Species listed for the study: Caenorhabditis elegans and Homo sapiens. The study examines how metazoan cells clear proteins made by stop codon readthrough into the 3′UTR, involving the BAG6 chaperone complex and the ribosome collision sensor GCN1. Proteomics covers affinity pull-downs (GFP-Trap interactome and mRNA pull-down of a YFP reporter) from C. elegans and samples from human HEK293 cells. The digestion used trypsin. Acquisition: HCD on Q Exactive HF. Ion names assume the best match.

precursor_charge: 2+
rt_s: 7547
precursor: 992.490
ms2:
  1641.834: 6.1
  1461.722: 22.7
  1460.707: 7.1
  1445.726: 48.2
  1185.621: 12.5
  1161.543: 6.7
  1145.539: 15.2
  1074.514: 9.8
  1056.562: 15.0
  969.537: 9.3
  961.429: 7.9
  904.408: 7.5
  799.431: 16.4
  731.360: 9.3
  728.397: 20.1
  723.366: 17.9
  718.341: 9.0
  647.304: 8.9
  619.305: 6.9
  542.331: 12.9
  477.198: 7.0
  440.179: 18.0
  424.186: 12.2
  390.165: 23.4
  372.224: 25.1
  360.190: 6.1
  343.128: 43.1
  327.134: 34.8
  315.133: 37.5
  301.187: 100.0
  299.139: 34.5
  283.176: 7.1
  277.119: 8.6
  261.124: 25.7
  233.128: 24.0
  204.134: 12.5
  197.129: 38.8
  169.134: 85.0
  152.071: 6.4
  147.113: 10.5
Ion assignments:
147.113 → y1
169.134 → internal-VP-CO
197.129 → internal-VP
204.134 → y2
233.128 → internal-PY-CO
261.124 → internal-PY
277.119 → internal-YP(+15.99)
283.176 → y3-H2O
299.139 → a2
301.187 → y3
327.134 → b2
360.190 → internal-VPY
372.224 → y4
390.165 → internal-PYE
440.179 → b3
477.198 → internal-PYES
542.331 → y6
647.304 → internal-PYESGL
723.366 → y15^2
728.397 → y8
799.431 → y9
969.537 → y11
1056.562 → y12
1185.621 → y13
1445.726 → y15
Possible peptides: {"YYP(+15.99)VPYESGLAGEGLAPGK": "55%", "YYPVP(+15.99)YESGLAGEGLAPGK": "5%"}